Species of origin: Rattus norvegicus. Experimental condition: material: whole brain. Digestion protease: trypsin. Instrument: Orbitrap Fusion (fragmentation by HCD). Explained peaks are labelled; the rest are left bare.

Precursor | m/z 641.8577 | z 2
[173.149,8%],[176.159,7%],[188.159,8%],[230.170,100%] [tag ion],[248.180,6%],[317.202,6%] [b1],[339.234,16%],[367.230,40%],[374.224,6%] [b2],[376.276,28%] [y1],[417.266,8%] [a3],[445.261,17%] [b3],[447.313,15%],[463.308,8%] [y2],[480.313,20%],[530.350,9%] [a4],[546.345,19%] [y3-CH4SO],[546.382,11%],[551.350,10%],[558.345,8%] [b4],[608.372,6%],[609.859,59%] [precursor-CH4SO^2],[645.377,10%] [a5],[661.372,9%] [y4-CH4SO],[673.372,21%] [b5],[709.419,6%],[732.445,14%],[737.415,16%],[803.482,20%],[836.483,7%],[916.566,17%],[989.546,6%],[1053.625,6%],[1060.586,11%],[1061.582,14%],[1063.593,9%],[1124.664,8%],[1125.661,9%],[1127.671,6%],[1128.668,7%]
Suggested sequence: (tmt)-SGAIDM(ox)SK(tmt) [high]
Chemical formula: C48[13C]8H97N11[15N]2O18S; Calculated mass: 1281.7004 Da; Precursor error: +0.3 ppm; Explained intensity: 50%; Cleavages seen: 7 of 7; Source protein: Ankyrin 3 (Ank3, A0ABK0M8U1); Organism: Rattus norvegicus; Measured neutral mass: 1281.701 Da